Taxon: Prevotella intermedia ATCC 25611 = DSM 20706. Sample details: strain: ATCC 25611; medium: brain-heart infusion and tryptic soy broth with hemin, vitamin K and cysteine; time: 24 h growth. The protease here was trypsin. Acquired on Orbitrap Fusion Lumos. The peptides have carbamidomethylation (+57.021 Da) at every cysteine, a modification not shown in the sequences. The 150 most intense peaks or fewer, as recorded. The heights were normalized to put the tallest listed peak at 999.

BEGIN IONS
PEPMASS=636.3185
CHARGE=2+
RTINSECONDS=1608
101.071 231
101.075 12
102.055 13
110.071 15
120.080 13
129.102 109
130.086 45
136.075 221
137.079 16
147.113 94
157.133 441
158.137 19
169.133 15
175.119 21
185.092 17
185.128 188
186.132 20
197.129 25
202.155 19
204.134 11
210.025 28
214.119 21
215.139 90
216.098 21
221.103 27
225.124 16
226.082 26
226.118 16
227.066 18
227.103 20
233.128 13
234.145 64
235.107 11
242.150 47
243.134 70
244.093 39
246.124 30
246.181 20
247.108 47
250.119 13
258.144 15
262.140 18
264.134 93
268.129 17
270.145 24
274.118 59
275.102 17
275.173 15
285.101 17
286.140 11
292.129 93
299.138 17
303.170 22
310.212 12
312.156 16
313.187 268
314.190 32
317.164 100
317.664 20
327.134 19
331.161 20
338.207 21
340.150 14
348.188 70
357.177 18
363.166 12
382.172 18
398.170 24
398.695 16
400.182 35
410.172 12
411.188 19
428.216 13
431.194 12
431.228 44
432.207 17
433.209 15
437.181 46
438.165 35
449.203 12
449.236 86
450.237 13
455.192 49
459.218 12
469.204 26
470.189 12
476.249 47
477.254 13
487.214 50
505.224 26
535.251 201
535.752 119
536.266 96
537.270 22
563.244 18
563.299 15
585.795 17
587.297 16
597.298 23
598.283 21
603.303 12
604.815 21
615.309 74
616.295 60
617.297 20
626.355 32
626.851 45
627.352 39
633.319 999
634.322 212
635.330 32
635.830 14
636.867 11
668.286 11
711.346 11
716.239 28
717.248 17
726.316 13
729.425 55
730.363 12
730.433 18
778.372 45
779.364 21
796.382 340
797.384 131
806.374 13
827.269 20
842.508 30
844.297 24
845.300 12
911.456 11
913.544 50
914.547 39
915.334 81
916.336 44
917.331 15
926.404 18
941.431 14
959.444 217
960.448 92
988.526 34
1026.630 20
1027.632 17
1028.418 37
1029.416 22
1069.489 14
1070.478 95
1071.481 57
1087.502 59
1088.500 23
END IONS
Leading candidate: AIQYYPSTNSK
Certainty: high
Other possibilities: none
Calculated mass: 1270.6194 Da
Explained intensity: 73%
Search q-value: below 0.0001
Precursor neutral mass: 1270.622 Da
Residues the ladder does not order: A1-I2
What each peak is: 633.319 [y6] | 157.133 [a2] | 796.382 [y7] | 313.187 [b3] | 101.071 [immonium Q] | 136.075 [immonium Y] | 959.444 [y8] | 634.322 [y6 13C] | 535.251 [y9-H2O++] | 185.128 [b2] | 797.384 [y7 13C] | 535.752 [y9-H2O++ 13C] | 129.102 [y1-H2O] | 317.164 [y6++] | 536.266 [y5] | 1070.478 [y9-NH3] | 147.113 [y1] | 264.134 [QY-CO internal] | 292.129 [QY internal] | 960.448 [y8 13C] | 449.236 [y4] | 615.309 [y6-H2O] | 348.188 [y3] | 234.145 [y2] | 616.295 [y6-NH3] | 1087.502 [y9] | 1071.481 [y9-NH3 13C] | 487.214 [PSTNS internal] | 455.192 [QYY internal] | 242.150 [IQ internal] | 476.249 [b4] | 130.086 [y1-NH3] | 778.372 [y7-H2O] | 431.228 [y4-H2O] | 400.182 [PSTN internal] | 314.190 [b3 13C] | 635.330 [y6 13C2] | 1088.500 [y9 13C] | 537.270 [y5 13C] | 216.098 [TN internal] | 331.161 [y3-NH3] | 617.297 [y6-NH3 13C] | 317.664 [y6++ 13C] | 186.132 [b2 13C] | 327.134 [YY internal] | 158.137 [a2 13C] | 299.138 [YY-CO internal] | 432.207 [y4-NH3] | 185.092 [PS internal] | 268.129 [PST-H2O internal] | 398.695 [y7++] | 137.079 [immonium Y 13C] | 941.431 [y8-H2O] | 1069.489 [y9-H2O] | 450.237 [y4 13C] | 806.374 [b7-NH3] | 477.254 [b4 13C] | 449.203 [YPST internal] | 459.218 [b4-NH3] | 286.140 [PST internal]
Probable second peptide in the scan: QDIAITRPEVK (2+), giving 244.093 [b2] | 246.181 [y2] | 357.177 [b3] | 428.216 [b4] | 729.425 [y6] | 842.508 [y7] | 913.544 [y8] | 1026.630 [y9]